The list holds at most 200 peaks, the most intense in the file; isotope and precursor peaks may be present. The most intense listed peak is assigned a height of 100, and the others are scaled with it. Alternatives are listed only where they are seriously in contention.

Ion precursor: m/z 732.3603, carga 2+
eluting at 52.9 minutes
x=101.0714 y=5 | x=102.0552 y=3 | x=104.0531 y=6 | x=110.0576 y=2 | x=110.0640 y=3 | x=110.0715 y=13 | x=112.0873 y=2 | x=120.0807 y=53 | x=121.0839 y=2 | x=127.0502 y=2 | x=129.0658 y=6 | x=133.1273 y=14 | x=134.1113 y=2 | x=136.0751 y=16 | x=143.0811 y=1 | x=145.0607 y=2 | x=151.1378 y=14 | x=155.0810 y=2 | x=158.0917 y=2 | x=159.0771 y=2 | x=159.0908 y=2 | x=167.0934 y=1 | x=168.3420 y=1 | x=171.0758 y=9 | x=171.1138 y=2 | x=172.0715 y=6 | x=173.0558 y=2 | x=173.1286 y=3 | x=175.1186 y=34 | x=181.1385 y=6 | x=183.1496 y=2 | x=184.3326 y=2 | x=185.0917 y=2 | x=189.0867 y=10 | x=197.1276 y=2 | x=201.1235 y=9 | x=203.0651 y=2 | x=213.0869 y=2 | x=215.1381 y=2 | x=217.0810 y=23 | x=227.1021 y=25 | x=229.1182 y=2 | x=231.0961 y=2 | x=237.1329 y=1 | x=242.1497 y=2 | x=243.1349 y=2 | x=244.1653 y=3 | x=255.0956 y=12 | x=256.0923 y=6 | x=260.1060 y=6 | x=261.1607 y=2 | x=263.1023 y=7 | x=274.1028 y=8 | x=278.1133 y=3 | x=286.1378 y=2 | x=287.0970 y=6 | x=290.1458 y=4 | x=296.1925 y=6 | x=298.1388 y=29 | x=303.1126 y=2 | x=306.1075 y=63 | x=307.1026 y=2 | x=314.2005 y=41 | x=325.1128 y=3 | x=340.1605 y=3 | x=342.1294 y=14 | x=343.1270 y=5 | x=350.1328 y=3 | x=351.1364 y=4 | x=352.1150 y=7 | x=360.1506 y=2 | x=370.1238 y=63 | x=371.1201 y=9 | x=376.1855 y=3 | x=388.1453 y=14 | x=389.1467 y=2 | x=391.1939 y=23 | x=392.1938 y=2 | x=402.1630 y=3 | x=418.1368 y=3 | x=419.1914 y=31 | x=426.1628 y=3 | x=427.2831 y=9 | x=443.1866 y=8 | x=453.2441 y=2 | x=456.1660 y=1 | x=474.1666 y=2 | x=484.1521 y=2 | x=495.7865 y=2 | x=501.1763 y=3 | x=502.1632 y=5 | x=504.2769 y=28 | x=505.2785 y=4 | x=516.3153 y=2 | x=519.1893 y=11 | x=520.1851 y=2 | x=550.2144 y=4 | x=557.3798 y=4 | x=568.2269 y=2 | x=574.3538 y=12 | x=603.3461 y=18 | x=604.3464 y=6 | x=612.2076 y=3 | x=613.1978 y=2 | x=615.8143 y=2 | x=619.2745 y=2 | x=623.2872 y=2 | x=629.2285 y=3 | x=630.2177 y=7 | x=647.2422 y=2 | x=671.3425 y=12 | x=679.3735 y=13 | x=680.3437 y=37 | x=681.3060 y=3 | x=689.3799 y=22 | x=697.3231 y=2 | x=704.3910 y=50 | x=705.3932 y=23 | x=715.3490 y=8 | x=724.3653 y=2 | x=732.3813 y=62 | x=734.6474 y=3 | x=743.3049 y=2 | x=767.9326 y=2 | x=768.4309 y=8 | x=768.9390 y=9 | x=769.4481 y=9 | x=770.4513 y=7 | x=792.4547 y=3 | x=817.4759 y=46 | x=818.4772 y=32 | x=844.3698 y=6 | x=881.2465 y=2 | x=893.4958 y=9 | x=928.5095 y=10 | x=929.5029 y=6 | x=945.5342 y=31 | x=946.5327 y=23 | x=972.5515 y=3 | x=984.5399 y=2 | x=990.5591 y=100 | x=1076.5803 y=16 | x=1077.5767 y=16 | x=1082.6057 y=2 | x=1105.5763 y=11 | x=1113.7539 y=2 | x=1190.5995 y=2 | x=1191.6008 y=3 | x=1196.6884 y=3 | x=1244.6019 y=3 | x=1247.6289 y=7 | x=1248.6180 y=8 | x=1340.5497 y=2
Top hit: TDGNMQLTVLTDR - 0.99
Modified residues: none | Formula: C59H102N18O23S | Mass error: -1.7 ppm | Protein's organism: Homo sapiens | Precursor neutral mass: 1462.706 Da | Residues whose order the peaks leave open: T1-D2
Fragment annotation: 704.3910 is y6; 817.4759 is y7; 175.1186 is y1; 818.4772 is y7 13C; 945.5342 is y8; 504.2769 is y4; 946.5327 is y8 13C; 217.0810 is b2; 391.1939 is y3; 705.3932 is y6 13C; 603.3461 is y5; 1077.5767 is y9 13C; 1076.5803 is y9; 388.1453 is b4; 519.1893 is b5; 928.5095 is y8-NH3; 189.0867 is a2; 371.1201 is b4-NH3; 274.1028 is b3; 630.2177 is b6-NH3; 1247.6289 is y11; 104.0531 is imm. M; 604.3464 is y5 13C; 287.0970 is int(DGN); 256.0923 is b3-H2O; 502.1632 is b5-NH3; 101.0714 is imm. Q; 505.2785 is y4 13C; 290.1458 is y2; 418.1368 is int(DGNM); 501.1763 is b5-H2O; 629.2285 is b6-H2O; 743.3049 is b7-NH3; 615.8143 is y11-NH3++; 392.1938 is y3 13C; 360.1506 is a4; 303.1126 is int(GNM); 112.0873 is imm. R-NH3; 158.0917 is y1-NH3; 389.1467 is b4 13C; 647.2422 is b6

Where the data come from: The sample analysed here came from Homo sapiens. Experimental condition: strain: HCA2-hTert; material: primary fibroblasts; genotype: wild type; treatment: heavy SILAC labeling (13C6 Arg, 13C6 Lys); time: 4 days of labeling; medium: SILAC MEM with 15% dialyzed FBS; setting: confluent quiescent culture; fraction: 3. Tandem mass spectra were obtained by HCD.